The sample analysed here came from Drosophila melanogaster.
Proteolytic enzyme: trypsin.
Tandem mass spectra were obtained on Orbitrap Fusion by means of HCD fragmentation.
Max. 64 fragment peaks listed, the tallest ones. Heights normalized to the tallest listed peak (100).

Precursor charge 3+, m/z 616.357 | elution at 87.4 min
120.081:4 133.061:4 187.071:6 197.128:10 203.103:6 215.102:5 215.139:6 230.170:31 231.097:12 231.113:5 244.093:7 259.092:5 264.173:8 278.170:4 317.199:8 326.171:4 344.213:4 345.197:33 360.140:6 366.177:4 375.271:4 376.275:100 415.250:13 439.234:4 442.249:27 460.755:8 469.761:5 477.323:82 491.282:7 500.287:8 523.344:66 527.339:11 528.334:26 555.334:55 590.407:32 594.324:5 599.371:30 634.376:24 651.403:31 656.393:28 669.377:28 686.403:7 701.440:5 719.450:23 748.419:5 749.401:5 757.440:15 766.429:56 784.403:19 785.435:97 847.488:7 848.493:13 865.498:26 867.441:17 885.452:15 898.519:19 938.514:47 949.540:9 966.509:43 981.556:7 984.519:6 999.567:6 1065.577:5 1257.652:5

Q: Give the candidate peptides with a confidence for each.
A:
1) (+229.16)-NALAGEITEEITK(+229.16), very strong, 99%

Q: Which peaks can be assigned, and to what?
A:
187.071	internal GE
197.128	internal IT-H2O
203.103	internal TE-CO
215.139	internal IT
230.170	cleaved tag
231.097	internal TE
259.092	internal EE
344.213	b1
360.140	internal TEE
376.275	y1
415.250	b2
477.323	y2
528.334	b3
590.407	y3
599.371	b4
656.393	b5
701.440	y4-H2O
719.450	y4
757.440	a6
785.435	b6
848.493	y5
898.519	b7
949.540	y6
981.556	b8-H2O
999.567	b8
1257.652	b10
Looks chimeric with: (+229.16)-DPLNDTVVDQFK(+229.16) (3+), giving b2 442.249, y2 523.344, b3 555.334, y3 651.403, b4 669.377, y4 766.429, b5 784.403, y5 865.498, b6 885.452, b7 984.519